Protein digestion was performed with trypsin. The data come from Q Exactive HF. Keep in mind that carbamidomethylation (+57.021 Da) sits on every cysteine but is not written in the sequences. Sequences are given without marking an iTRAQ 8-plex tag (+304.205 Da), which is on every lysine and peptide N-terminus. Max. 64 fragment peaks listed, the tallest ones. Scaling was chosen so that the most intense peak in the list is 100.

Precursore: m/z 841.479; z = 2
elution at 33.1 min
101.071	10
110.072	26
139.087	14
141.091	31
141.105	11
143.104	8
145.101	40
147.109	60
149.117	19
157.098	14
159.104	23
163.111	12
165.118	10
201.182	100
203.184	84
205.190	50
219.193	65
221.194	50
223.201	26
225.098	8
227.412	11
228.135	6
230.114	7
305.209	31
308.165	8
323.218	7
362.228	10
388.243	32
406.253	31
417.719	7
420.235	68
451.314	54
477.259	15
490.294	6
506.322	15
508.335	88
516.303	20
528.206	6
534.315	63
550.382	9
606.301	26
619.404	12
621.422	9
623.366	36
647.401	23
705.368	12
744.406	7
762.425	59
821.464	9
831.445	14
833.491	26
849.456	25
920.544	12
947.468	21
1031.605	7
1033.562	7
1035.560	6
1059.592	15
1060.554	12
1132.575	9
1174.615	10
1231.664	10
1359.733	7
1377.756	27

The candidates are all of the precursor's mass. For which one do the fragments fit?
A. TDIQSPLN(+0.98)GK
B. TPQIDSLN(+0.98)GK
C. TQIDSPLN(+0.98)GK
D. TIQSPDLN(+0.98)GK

Pick C, TQIDSPLN(+0.98)GK. Matching b and y ions: 11 for A, 7 for B, 13 for C and 9 for D.

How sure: 99%
Peak labels:
508.34: y2
534.32: b2
762.43: b4
451.31: y1
623.37: y3
305.21: intact tag
406.25: b1
833.49: y5
849.46: b5
647.40: b3
516.30: b2-18
1059.59: b7
506.32: a2
831.45: b5-18
920.54: y6
619.40: a3
1174.62: b8
101.07: imm. Q
821.46: a5
744.41: b4-18
1035.56: y7